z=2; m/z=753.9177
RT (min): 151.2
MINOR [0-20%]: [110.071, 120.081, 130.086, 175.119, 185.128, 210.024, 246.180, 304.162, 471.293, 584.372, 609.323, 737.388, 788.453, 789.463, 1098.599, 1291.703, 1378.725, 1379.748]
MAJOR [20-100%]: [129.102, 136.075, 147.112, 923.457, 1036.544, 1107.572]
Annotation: y1-H2O = 129.102 | y1-NH3 = 130.086 | immonium Y = 136.075 | y1 = 147.112 | internal-AL = 185.128 | y2 = 246.180 | b5 = 471.293 | b6 = 584.372 | y5 = 609.323 | y6 = 737.388 | y7 = 923.457 | y8 = 1036.544 | b10 = 1098.599 | y9 = 1107.572 | y11 = 1291.703 | y12 = 1378.725
Call: KSALALWQAEYVK
Probability correct: 99%
Other possibilities: none
Calculated monoisotopic mass: 1505.8242 Da
Precursor mass error: -2.2 ppm
Explained intensity: 84%
Protein: Porphobilinogen deaminase (hemC, Q88RE5)
Residues whose order the peaks leave open: A3-L4, A9-E10

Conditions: The sample is from Pseudomonas putida KT2440. Experimental condition: strain: PaW85 (KT2440 isogenic); material: whole cells; genotype: wild type; medium: M9 glucose + casamino acids; time: mid-log phase. Enzyme: trypsin. Spectrometer: LTQ Orbitrap XL.